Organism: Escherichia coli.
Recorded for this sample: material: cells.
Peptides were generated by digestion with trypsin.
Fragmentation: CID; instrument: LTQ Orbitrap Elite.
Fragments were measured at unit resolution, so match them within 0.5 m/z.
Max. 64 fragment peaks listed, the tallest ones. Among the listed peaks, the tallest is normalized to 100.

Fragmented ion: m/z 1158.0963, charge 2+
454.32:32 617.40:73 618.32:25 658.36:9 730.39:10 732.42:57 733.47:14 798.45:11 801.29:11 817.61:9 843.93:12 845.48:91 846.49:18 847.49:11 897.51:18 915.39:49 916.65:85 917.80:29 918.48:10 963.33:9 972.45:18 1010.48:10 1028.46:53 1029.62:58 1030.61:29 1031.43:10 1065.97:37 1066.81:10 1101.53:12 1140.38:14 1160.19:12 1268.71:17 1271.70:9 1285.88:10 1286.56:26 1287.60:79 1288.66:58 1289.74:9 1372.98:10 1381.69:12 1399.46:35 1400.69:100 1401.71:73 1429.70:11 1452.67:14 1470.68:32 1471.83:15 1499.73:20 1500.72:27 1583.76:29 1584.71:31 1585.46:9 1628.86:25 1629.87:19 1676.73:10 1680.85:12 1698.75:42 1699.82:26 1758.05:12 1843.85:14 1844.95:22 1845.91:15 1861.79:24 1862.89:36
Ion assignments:
y4: 454.32
y5 +Y: 617.40
y6 +D: 732.42
y7 +L: 845.48
y8 +A: 916.65
y9 +L: 1029.62
y11 +EE: 1287.60
y12 +L: 1400.69
y13 +V: 1499.73
y14 +E: 1628.86
y15 +E: 1758.05
y16 +S: 1844.95
y19++ +PST: 1065.97
y20++ +A: 1101.53
b10: 915.39
b11 +L: 1028.46
b13 +EE: 1286.56
b15 +LA: 1470.68
b16 +L: 1583.76
b17 +D: 1698.75
b18 +Y: 1861.79
b9-H2O: 798.45
b10-H2O: 897.51
b11-H2O: 1010.48
b14-H2O: 1381.69
b15-H2O: 1452.67
b17-H2O: 1680.85
b18-H2O: 1843.85
y5 13C: 618.32
y6 13C: 733.47
y7 13C: 846.49
y8 13C: 917.80
y9 13C: 1030.61
y11 13C: 1288.66
y12 13C: 1401.71
b15 13C: 1471.83
b16 13C: 1584.71
y14 13C: 1629.87
b17 13C: 1699.82
y16 13C: 1845.91
Top candidate: GGAPSTSEEVLEELALDYPLPK (99%)
Modified residues: none
Backbone bonds with an ion: 14 of 21
Protein match: DNA polymerase I (polA, P00582)
Termini: one end was not made by the enzyme